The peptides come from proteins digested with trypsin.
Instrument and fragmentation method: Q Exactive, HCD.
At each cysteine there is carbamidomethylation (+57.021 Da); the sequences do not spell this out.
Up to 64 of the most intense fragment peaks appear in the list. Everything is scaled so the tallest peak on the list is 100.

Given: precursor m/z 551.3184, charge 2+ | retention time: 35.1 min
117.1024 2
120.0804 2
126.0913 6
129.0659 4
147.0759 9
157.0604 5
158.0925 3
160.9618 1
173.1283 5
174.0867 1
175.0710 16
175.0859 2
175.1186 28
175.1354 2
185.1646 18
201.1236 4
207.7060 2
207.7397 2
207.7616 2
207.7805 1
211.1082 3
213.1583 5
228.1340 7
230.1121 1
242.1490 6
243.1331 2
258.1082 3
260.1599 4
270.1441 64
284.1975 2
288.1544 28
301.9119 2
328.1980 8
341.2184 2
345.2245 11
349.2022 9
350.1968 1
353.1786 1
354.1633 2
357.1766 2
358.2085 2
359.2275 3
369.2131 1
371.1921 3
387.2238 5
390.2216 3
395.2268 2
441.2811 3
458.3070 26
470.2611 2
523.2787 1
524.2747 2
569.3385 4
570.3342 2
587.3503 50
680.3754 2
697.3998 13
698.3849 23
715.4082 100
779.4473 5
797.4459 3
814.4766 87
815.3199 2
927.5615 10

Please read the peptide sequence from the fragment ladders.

The precursor ion (m/z 551.3184, charge 2+) has a neutral mass of 1100.622 Da.

y series (read from the C-terminus; start 19.018, water plus a proton):
y1 175.1186: +156.1008 = R
y? 345.2245: +170.1059 = a gap that fits A + V, or G + L/I (order open)
y? 458.3070: +113.0825 = L/I
y? 587.3503: +129.0433 = E
y? 715.4082: +128.0579 = Q
y? 814.4766: +99.0684 = V
y? 927.5615: +113.0849 = L/I
End of the y ladder to MH+: 174.07 = maybe S + S

The b series is read from the N-terminus and starts from a proton (1.007):
b2 175.0710: +174.0637 = maybe S + S
b3 288.1544: +113.0834 = L/I
b4 387.2238: +99.0694 = V

That gives (174.0637 Da)LVQEL(170.1059 Da)R; these steps do not settle the rest. I and L are not distinguished.

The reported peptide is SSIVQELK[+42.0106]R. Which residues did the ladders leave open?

SS accounts for the 174.0637 gap (calc. 174.064).
K[+42.0106] accounts for the 170.1059 gap (calc. 170.106).
Peptide mass: 1100.619 Da (calculated).

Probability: 90%
What each peak is: 126.0913 -> K(ac)-NH3 immonium, 147.0759 -> a_2, 157.0604 -> b_2-H2O, 158.0925 -> y_1-NH3, 173.1283 -> internal-SI-CO, 175.0710 -> b_2, 175.1186 -> y_1, 185.1646 -> internal-IV-CO, 201.1236 -> internal-SI, 213.1583 -> internal-IV, 228.1340 -> internal-VQ, 230.1121 -> internal-QE-CO, 243.1331 -> internal-EL, 258.1082 -> internal-QE, 260.1599 -> a_3, 270.1441 -> b_3-H2O, 284.1975 -> internal-LK[+42.0106], 288.1544 -> b_3, 328.1980 -> y_2-NH3, 341.2184 -> internal-IVQ, 345.2245 -> y_2, 349.2022 -> y_5-H2O++, 353.1786 -> internal-QEL-H2O, 357.1766 -> internal-VQE, 358.2085 -> y_5++, 359.2275 -> a_4, 369.2131 -> b_4-H2O, 371.1921 -> internal-QEL, 387.2238 -> b_4, 441.2811 -> y_3-NH3, 458.3070 -> y_3, 470.2611 -> internal-IVQE, 569.3385 -> y_4-H2O, 587.3503 -> y_4, 697.3998 -> y_5-H2O, 698.3849 -> y_5-NH3, 715.4082 -> y_5, 797.4459 -> y_6-NH3, 814.4766 -> y_6, 927.5615 -> y_7